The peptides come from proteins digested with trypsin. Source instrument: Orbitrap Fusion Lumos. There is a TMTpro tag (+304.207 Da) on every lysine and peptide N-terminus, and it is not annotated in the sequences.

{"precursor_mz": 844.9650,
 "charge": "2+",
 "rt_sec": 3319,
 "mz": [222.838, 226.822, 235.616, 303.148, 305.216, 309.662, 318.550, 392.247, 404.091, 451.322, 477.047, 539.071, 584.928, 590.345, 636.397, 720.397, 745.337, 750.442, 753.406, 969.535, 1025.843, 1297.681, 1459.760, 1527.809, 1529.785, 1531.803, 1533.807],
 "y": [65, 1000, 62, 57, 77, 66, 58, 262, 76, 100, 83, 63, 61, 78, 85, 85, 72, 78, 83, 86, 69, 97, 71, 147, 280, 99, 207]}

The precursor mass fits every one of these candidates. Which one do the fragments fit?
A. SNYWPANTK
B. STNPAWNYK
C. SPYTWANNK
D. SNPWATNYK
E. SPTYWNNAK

Candidate E. Looking at matched b and y ions, we get 3 for A, 3 for B, 5 for C, 3 for D and 7 for E.

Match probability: 99%
Fragment matches: b1 at 392.247 | y1 at 451.322 | y8 at 1297.681 | y3 at 636.397 | b4 at 753.406 | y4 at 750.442 | b3 at 590.345 | whole tag at 305.216